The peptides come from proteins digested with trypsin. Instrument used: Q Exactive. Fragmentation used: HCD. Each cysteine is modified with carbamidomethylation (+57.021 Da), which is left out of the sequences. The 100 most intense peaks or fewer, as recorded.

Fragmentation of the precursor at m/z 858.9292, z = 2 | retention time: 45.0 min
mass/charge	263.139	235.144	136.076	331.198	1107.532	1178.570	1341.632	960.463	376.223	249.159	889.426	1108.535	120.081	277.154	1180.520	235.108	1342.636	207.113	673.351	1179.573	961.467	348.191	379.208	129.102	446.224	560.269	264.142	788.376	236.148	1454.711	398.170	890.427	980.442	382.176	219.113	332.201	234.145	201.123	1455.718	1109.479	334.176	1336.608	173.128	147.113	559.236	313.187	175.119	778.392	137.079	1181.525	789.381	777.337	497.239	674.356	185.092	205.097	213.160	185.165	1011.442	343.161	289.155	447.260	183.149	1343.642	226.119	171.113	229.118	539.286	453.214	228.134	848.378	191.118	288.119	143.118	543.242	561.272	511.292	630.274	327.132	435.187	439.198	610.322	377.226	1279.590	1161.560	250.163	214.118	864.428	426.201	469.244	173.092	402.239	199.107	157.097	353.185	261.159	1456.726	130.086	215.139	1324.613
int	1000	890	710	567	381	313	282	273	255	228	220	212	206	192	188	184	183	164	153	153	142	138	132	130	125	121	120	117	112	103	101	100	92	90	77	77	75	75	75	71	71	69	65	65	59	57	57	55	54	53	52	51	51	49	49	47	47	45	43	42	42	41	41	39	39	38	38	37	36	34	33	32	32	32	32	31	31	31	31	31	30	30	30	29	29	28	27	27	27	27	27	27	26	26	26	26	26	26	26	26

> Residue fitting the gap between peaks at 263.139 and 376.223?
A difference of 113.084 is observed; it matches leucine or isoleucine (L/I), residue mass 113.084.

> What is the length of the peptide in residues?
A total of 15 residues.

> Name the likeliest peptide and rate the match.
YVIYAFATDLNDPSK (confident)

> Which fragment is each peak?
147.11: y1
234.15: y2
331.20: y3
446.22: y4
560.27: y5
673.35: y6
788.38: y7
889.43: y8
960.46: y9
1107.53: y10
1178.57: y11
1341.63: y12
1454.71: y13
263.14: b2
376.22: b3
539.29: b4
610.32: b5
129.10: y1-H2O
130.09: y1-NH3
313.19: y3-H2O
543.24: y5-NH3
1324.61: y12-NH3
235.14: a2
511.29: a4
157.10: int(PS-CO)
173.09: int(AT)
185.09: int(PS)
185.17: int(VI-CO)
191.12: int(AF-CO)
201.12: int(DL-CO)
207.11: int(YA-CO)
213.16: int(VI)
219.11: int(AF)
228.13: int(LN)
229.12: int(DL)
235.11: int(YA)
249.16: int(IY-CO)
277.15: int(IY)
288.12: int(ATD)
327.13: int(NDP)
343.16: int(DLN)
348.19: int(IYA)
382.18: int(YAF)
435.19: int(FATD)
447.26: int(VIYA)
453.21: int(YAFA)
120.08: imm(F)
136.08: imm(Y)
137.08: imm(Y) 13C
236.15: a2 13C
250.16: int(IY-CO) 13C
264.14: b2 13C
332.20: y3 13C
377.23: b3 13C
561.27: y5 13C
674.36: y6 13C
789.38: y7 13C
890.43: y8 13C
961.47: y9 13C
1108.54: y10 13C
1179.57: y11 13C
1342.64: y12 13C
1343.64: y12 13C2
1455.72: y13 13C
1456.73: y13 13C2

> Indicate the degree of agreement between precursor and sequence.
Against the calculated m/z of 858.9276, the error is +1.9 ppm.

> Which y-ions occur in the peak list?
y1, y2, y3, y4, y5, y6, y7, y8, y9, y10, y11, y12 and y13.